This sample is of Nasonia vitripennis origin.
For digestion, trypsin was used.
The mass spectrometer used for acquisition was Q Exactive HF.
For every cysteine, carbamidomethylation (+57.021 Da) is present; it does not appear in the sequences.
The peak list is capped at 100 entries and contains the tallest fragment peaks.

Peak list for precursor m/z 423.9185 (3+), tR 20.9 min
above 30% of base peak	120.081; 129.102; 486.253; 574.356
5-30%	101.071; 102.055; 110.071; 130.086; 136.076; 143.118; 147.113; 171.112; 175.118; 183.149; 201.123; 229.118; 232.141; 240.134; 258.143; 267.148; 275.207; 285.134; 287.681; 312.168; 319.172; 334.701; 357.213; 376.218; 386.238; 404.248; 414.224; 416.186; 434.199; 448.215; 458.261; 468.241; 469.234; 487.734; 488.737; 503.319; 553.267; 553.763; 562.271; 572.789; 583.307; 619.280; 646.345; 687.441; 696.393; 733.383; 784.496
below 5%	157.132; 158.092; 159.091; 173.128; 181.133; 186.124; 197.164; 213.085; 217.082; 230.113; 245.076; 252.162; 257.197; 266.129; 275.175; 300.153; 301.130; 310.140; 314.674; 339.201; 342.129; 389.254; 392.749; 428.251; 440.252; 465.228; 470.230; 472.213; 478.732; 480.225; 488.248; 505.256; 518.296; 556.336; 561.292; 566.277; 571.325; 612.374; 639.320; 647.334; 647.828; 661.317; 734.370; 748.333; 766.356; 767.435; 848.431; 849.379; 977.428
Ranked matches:
  KIDEPIAVEKK, probability 99%
Modified residues: none
Elemental formula: C57H100N14O18
Matched intensity: 45%
Bonds covered: 9 of 10
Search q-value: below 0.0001
Protein match: Uncharacterized protein (A0A7M7IMA8)
Location: 190-200
Species: Nasonia vitripennis
Assignments: 147.11 -> y1; 275.21 -> y2; 404.25 -> y3; 503.32 -> y4; 252.16 -> y4^2; 574.36 -> y5; 287.68 -> y5^2; 687.44 -> y6; 784.50 -> y7; 392.75 -> y7^2; 571.33 -> y10^2; 357.21 -> b3; 486.25 -> b4; 583.31 -> b5; 696.39 -> b6; 767.44 -> b7; 129.10 -> y1-H2O; 130.09 -> y1-NH3; 257.20 -> y2-H2O; 386.24 -> y3-H2O; 339.20 -> b3-H2O; 468.24 -> b4-H2O; 469.23 -> b4-NH3; 566.28 -> b5-NH3; 458.26 -> a4; 300.15 -> AVE internal; 342.13 -> DEP internal; 428.25 -> AVEK internal; 102.06 -> imm. E